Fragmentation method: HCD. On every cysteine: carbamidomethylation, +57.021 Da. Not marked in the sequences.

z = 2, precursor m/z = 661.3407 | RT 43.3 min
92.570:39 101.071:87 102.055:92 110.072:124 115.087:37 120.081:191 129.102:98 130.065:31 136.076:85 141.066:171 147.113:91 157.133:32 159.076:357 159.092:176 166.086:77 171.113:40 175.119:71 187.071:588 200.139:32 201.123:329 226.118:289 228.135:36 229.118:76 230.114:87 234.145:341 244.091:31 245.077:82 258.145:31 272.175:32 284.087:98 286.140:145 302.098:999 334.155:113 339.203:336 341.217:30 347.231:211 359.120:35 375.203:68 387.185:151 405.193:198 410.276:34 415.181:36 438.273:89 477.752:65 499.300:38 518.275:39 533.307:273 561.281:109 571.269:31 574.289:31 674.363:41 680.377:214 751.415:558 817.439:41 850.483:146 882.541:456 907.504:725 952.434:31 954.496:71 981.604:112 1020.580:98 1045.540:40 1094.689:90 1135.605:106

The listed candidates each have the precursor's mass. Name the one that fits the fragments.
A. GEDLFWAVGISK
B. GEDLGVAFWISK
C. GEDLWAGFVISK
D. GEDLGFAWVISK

Option B.

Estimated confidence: high, 99%
Identified fragments: 147.113 is y1 +K; 234.145 is y2 +S; 347.231 is y3 +I; 533.307 is y4 +W; 680.377 is y5 +F; 751.415 is y6 +A; 850.483 is y7 +V; 907.504 is y8 +G; 1020.580 is y9 +L; 1135.605 is y10 +D; 187.071 is b2 +GE; 302.098 is b3 +D; 415.181 is b4 +L; 571.269 is b6 +GV; 129.102 is y1-18; 284.087 is b3-18; 159.076 is a2; 387.185 is a4; 171.113 is internal LG; 201.123 is internal IS; 228.135 is internal GVA; 229.118 is internal DL; 245.077 is internal ED; 286.140 is internal DLG; 334.155 is internal FW; 341.217 is internal LGVA; 375.203 is internal GVAF; 405.193 is internal AFW; 518.275 is internal AFWI; 102.055 is imm E; 120.081 is imm F; 159.092 is imm W